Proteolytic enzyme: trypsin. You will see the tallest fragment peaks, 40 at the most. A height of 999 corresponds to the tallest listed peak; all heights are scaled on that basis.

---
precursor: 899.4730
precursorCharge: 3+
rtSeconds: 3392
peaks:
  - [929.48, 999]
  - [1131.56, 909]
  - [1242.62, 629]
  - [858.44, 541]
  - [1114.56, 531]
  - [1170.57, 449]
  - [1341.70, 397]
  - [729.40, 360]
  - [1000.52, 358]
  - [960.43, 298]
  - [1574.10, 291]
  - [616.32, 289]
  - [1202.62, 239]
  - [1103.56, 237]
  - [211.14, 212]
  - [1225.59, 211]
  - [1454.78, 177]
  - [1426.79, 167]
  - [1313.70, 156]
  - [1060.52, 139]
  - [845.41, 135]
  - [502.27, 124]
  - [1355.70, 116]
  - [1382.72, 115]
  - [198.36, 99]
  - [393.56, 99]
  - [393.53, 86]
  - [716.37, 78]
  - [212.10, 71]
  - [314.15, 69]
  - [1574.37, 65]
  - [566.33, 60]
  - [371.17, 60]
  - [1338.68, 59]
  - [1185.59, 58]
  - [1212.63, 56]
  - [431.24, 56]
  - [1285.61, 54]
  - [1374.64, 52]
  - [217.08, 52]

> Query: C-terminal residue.
Residue: arginine (R).

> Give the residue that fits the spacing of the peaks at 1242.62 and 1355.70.
For a gap of 113.08, the match is leucine or isoleucine (L/I), with residue mass 113.08.

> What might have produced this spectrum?
ASSLSELRDTAPLLGANAAELNAQQR
Confidence: confident, 99%

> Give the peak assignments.
211.14: internal-PL; 217.08: internal-SE; 314.15: internal-NAQ; 431.24: y3; 502.27: y4; 566.33: internal-PLLGAN; 616.32: y5; 729.40: y6; 858.44: y7; 929.48: y8; 1000.52: y9; 1060.52: b10; 1103.56: a11; 1114.56: y10; 1131.56: b11; 1185.59: y11; 1225.59: y12-NH3; 1242.62: y12; 1313.70: a13; 1338.68: y13-NH3; 1341.70: b13; 1355.70: y13; 1426.79: a14; 1454.78: b14

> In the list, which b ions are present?
b10, b11, b13 and b14.

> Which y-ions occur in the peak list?
y3, y4, y5, y6, y7, y8, y9, y10, y11, y12 and y13.

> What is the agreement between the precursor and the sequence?
The error is +3.1 ppm, given a calculated m/z of 899.4702.

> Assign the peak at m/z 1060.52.
The signal at m/z 1060.52 corresponds to b10, namely the first 10 residues (ASSLSELRDT), charge 1+.